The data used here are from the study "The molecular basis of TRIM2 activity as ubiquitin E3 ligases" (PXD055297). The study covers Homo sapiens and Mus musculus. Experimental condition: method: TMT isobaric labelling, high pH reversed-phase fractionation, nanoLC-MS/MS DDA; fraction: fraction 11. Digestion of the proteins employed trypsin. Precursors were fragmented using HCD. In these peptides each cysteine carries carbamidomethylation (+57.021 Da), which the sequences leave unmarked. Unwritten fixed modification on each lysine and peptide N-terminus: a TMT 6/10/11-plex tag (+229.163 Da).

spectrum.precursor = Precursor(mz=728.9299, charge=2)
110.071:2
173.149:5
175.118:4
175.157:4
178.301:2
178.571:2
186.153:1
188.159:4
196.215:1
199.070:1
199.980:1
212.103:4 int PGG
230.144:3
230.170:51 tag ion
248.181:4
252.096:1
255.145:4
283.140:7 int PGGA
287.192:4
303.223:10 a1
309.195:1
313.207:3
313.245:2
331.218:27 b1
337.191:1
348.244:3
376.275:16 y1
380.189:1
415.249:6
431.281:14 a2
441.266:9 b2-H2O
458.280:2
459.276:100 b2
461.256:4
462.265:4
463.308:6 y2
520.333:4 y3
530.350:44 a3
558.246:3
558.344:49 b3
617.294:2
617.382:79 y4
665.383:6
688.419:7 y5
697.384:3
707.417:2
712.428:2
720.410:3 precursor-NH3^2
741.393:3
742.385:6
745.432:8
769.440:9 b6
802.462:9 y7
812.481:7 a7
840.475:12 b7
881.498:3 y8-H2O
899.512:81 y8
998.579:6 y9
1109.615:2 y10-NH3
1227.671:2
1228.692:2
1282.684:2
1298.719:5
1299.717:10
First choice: TQVPGGAPGSK (prob. 0.99)
Calculated mass: 1455.8451 Da
Matched intensity: 82%
Protein match: Zinc finger protein 516 (Znf516, Q7TSH3)
Taxon: Mus musculus
Order taken from the database: none